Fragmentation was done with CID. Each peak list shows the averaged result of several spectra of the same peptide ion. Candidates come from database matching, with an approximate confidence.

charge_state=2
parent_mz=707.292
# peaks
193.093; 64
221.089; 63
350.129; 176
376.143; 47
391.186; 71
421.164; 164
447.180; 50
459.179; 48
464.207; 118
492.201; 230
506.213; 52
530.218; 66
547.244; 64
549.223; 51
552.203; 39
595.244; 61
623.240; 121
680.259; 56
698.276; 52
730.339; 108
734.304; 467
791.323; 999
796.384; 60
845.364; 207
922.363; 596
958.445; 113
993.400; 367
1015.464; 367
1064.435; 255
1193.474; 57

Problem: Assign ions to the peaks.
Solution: 791.323 is y7, 922.363 is y8, 734.304 is y6, 993.400 is y9, 1064.435 is y10, 492.201 is b5, 350.129 is b3, 421.164 is b4, 623.240 is b6, 464.207 is a5, 391.186 is y3, 193.093 is a2, 221.089 is b2, 595.244 is a6, 1193.474 is y11, 680.259 is b7, 506.213 is y4, 698.276 is precursor-H2O++

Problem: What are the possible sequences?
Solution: GYEAAMGPMDTDR
Assignment confidence: 0.99
Other candidates: none found

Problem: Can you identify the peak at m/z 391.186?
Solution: It is y3 at m/z 391.186: the last 3 residues (TDR), charge 1+.

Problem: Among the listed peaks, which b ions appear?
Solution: b2, b3, b4, b5, b6 and b7.